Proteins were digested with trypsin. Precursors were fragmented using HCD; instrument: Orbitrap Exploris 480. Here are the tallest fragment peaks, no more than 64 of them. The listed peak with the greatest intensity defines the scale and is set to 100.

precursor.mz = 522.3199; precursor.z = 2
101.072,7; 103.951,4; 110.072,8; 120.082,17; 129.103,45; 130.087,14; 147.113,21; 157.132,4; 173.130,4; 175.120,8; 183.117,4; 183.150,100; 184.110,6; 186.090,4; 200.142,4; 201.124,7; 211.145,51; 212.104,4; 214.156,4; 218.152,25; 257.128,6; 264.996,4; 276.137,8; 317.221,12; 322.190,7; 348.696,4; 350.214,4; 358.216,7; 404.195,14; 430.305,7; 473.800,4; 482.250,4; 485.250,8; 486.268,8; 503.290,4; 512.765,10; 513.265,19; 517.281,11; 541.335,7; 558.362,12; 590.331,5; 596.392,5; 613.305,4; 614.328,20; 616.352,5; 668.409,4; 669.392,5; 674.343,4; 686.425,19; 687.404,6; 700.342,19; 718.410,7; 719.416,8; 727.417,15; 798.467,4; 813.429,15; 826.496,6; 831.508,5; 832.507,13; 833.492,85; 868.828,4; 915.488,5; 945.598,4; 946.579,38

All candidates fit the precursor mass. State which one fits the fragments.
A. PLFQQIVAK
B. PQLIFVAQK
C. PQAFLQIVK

A, which is PLFQQIVAK.

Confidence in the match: 99%
Fragment ions:
183.150: a2
833.492: y7
211.145: b2
129.103: y1-H2O
946.579: y8
218.152: y2
147.113: y1
614.328: b5
686.425: y6
120.082: F immonium
727.417: b6
130.087: y1-NH3
404.195: internal-FQQ
558.362: y5
317.221: y3
517.281: internal-LFQQ
486.268: b4
276.137: internal-FQ
101.072: Q immonium
541.335: y5-NH3
358.216: b3
430.305: y4
201.124: y2-NH3
257.128: internal-QQ
826.496: b7
669.392: y6-NH3
200.142: y2-H2O